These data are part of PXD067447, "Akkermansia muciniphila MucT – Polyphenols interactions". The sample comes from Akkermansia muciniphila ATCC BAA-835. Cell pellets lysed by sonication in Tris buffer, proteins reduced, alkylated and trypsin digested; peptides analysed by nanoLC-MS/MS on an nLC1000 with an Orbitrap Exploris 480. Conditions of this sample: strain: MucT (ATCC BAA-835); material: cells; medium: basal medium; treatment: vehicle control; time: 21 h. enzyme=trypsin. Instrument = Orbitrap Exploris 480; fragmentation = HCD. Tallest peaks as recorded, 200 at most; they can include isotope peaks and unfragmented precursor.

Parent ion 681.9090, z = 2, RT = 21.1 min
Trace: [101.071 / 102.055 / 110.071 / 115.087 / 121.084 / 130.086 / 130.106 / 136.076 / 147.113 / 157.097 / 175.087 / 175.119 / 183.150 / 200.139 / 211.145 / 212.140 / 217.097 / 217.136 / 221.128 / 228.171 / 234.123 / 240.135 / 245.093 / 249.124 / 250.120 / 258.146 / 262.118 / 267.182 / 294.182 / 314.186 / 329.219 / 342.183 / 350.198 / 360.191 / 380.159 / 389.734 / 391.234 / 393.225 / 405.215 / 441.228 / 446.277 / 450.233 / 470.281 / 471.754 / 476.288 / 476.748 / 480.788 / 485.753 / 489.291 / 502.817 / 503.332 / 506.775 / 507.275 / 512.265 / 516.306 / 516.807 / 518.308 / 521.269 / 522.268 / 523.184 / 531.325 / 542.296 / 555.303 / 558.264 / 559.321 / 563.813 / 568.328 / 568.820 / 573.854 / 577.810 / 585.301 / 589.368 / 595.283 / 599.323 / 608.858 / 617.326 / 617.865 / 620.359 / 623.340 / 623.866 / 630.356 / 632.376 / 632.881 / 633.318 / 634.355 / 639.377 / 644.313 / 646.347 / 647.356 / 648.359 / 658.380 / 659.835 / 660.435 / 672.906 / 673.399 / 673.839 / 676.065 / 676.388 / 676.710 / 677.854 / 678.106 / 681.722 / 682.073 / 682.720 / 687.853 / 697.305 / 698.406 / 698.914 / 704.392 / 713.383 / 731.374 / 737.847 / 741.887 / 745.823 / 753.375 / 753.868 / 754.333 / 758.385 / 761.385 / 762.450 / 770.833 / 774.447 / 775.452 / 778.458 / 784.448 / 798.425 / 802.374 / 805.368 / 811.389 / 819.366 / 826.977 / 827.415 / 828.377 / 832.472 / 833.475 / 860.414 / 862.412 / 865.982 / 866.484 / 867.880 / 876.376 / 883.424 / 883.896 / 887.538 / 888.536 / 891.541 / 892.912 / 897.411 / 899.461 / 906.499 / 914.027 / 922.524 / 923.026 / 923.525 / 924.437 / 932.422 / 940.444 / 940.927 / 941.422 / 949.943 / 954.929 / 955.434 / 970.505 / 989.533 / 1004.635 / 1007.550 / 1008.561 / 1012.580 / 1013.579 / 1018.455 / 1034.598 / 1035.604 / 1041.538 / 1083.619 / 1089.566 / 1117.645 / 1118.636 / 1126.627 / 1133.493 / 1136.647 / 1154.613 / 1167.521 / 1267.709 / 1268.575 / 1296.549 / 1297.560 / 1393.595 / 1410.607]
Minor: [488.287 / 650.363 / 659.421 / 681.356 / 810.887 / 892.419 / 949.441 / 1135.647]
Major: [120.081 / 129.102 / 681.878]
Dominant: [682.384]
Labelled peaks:
| m/z | ion |
|---|---|
| 147.113 | y1 |
| 503.332 | y4 |
| 659.421 | y6 |
| 774.447 | y7 |
| 887.538 | y8 |
| 1034.598 | y9 |
| 1135.647 | y10 |
| 568.328 | y10 2+ |
| 632.376 | y11 2+ |
| 228.171 | b2 |
| 329.219 | b3 |
| 476.288 | b4 |
| 589.368 | b5 |
| 704.392 | b6 |
| 608.858 | b11 2+ |
| 129.102 | y1-H2O |
| 130.086 | y1-NH3 |
| 1117.645 | y10-H2O |
| 559.321 | y10-H2O 2+ |
| 623.866 | y11-NH3 2+ |
| 211.145 | b2-NH3 |
| 672.906 | precursor-H2O 2+ |
| 673.399 | precursor-NH3 2+ |
| 240.135 | internal GVT-H2O |
| 258.146 | internal GVT |
| 120.081 | immonium F |
| 121.084 | immonium F isotope |
| 130.106 | y1-H2O isotope |
| 632.881 | y11 2+ isotope |
| 775.452 | y7 isotope |
| 888.536 | y8 isotope |
| 1035.604 | y9 isotope |
| 1136.647 | y10 isotope |
ID: VKTFLDGVTVRK [almost certain, 99%]
Mods: none; Formula: C62H107N17O17; Bonds covered: 8 of 11; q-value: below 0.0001; Organism: Akkermansia muciniphila; Order not fixed by the main ion series: G7-V8, T9-R11
Likely interfering peptide: FNYDMERTKENEPPFK (3+, m/z 682.32): b2 262.118, y2 294.182, y3 391.234, y4 488.287, y5 617.326, y6 731.374, y7 860.414